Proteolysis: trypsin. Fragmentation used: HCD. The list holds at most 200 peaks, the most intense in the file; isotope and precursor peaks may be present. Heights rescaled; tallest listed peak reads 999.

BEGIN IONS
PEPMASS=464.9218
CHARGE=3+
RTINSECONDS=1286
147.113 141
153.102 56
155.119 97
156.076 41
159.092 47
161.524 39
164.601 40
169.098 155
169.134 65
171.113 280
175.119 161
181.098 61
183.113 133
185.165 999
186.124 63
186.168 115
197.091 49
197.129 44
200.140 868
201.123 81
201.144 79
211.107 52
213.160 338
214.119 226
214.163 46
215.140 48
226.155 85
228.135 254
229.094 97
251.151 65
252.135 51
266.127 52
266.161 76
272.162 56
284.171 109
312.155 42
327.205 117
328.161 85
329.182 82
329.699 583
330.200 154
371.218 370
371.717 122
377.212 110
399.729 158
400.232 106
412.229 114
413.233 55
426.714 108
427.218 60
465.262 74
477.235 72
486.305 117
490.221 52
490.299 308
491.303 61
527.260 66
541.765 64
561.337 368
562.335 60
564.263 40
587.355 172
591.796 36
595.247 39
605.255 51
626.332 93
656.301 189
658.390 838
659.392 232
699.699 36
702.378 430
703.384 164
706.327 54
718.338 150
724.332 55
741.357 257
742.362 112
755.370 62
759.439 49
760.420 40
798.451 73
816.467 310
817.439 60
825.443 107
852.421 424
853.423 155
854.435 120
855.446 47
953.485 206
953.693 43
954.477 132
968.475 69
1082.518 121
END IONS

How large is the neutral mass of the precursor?
A neutral mass of 1391.744 Da follows from (m/z − 1.00728) × 3.

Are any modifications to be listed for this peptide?
Modifications to report: none.

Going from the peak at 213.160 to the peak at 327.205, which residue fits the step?
They sit 114.045 apart, and that matches asparagine (N) (residue mass 114.043).

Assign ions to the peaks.
y1 (147.11), a2 (185.17), a2 M+1 (186.17), b2 (213.16), b2 M+1 (214.16), y2-H2O (266.16), y2 (284.17), b3 (327.21), internal NIT (329.18), y7^2+ (426.71), y7^2+ M+1 (427.22), y8^2+ (477.24), y5 (656.30), y6 (755.37), y7 (852.42), y7 M+1 (853.42)

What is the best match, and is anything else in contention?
{"IVNITPVNEEHK": 0.99}
Looks chimeric with: IGTPALTTR, 2+, precursor 465.27. Ions: b2 (171.11), y1 (175.12), b3 (272.16), y3 (377.21), y4 (490.30), y5 (561.34), y6 (658.39), y7 (759.44)